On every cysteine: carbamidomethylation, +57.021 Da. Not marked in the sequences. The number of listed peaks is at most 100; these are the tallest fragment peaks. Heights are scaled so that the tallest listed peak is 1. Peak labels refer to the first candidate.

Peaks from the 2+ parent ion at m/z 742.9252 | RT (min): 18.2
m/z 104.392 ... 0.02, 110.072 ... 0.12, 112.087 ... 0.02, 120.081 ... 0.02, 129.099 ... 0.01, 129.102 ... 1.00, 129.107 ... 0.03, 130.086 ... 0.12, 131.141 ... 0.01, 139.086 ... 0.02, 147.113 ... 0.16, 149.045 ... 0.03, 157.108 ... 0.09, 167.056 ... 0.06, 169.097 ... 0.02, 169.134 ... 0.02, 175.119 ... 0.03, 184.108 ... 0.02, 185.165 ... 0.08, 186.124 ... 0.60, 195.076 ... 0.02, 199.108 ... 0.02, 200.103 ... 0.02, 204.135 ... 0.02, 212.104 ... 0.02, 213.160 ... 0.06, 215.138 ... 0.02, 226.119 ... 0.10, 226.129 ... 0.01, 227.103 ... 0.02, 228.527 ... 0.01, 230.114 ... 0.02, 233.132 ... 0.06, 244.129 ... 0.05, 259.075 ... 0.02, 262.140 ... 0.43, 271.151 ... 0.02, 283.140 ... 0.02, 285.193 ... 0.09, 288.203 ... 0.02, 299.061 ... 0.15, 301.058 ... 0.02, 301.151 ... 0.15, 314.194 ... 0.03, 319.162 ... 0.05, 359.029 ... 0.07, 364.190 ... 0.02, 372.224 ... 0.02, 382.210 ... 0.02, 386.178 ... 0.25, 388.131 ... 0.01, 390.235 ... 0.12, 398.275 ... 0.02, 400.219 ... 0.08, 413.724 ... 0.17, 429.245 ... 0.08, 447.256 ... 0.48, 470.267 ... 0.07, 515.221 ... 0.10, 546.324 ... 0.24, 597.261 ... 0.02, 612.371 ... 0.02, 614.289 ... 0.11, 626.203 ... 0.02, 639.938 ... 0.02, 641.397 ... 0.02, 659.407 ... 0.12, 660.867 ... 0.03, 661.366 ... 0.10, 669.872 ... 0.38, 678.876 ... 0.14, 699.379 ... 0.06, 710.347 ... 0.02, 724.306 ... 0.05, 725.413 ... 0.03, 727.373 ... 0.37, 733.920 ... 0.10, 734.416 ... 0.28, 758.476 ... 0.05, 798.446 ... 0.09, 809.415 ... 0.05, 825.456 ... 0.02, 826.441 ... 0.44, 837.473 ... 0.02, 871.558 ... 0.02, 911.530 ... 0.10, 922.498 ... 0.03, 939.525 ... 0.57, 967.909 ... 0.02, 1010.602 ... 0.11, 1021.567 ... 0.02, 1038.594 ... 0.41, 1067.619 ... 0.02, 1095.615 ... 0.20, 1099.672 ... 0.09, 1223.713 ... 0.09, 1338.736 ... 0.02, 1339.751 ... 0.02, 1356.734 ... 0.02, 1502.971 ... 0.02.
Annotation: y1 (147.113), y2 (262.140), y3 (390.235), y4 (447.256), y5 (546.324), y6 (659.407), y7 (758.476), y8 (871.558), y10 (1099.672), b2 (271.151), b3 (386.178), b4 (515.221), b5 (614.289), b6 (727.373), b6²⁺ (364.190), b7 (826.441), b7²⁺ (413.724), b8 (939.525), b8²⁺ (470.267), b9 (1038.594), b10 (1095.615), b11 (1223.713), b12 (1338.736), b12²⁺ (669.872), y1-H2O (129.102), y1-NH3 (130.086), y2-H2O (244.129), y3-H2O (372.224), y4-H2O (429.245), y6-H2O (641.397), b5-NH3 (597.261), b6-NH3 (710.347), b7-NH3 (809.415), b8-NH3 (922.498), b9-NH3 (1021.567), b12-H2O²⁺ (660.867), a6 (699.379), a7 (798.446), a8 (911.530), a9 (1010.602), a10 (1067.619), parent-H2O²⁺ (733.920), parent-NH3²⁺ (734.416), int VI-CO (185.165), int GK (186.124), int VI (213.160), int VGK (285.193), int GKD (301.151), int LVGK (398.275), int VGKD (400.219), imm(R-NH3) (112.087), b12 isotope (1339.751)
Best hit: RNDEVIVLVGKDK (very strong, 99%)
Chemical formula: C64H113N19O21
Share of listed intensity explained: 83%
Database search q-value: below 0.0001
Protein's organism: Aliivibrio salmonicida
Precursor neutral mass: 1483.836 Da
Order taken from the database: R1-N2

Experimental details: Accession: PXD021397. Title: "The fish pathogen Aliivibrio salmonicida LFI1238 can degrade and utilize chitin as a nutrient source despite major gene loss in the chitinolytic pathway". Organism of origin: Aliivibrio salmonicida LFI1238. Digestion enzyme: trypsin. MS/MS on Q Exactive, fragmentation by HCD.